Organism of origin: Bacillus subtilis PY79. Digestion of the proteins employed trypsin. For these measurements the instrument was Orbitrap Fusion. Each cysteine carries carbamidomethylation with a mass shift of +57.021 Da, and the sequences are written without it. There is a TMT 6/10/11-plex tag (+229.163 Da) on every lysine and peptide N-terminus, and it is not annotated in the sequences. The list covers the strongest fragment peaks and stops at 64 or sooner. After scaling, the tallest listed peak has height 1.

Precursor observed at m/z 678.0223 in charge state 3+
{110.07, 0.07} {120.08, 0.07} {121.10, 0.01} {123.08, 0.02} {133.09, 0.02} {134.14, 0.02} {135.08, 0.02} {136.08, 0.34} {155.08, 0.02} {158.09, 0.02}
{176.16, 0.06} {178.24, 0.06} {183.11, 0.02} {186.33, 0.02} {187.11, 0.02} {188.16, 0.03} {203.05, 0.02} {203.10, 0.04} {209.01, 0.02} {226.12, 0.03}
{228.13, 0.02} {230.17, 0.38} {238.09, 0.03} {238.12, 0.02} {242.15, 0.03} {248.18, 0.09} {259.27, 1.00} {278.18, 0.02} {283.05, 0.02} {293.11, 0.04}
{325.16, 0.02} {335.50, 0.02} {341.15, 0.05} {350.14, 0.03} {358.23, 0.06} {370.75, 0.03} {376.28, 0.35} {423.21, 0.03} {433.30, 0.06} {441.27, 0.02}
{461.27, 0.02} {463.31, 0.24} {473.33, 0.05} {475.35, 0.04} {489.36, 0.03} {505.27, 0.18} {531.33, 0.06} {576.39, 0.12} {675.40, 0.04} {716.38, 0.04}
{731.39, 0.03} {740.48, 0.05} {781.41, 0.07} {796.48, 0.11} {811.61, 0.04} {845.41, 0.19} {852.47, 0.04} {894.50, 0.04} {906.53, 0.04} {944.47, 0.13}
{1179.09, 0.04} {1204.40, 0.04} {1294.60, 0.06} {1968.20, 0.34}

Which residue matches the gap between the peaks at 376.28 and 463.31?
The interval measures 87.03 and matches serine (S), residue mass 87.03.

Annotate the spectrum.
376.28 is y1 +K | 463.31 is y2 +S | 576.39 is y3 +L | 796.48 is y5 +GY | 358.23 is b1 +Q | 505.27 is b2 +M(ox) | 845.41 is b5 +PQD | 944.47 is b6 +V | 441.27 is b2-CH4SO | 781.41 is b5-CH4SO | 341.15 is int. PQD | 350.14 is int. YEG | 136.08 is immonium Y | 230.17 is intact tag

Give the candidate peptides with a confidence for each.
QM(ox)PQDVYEGYLSK
Match confidence: almost certain, 99%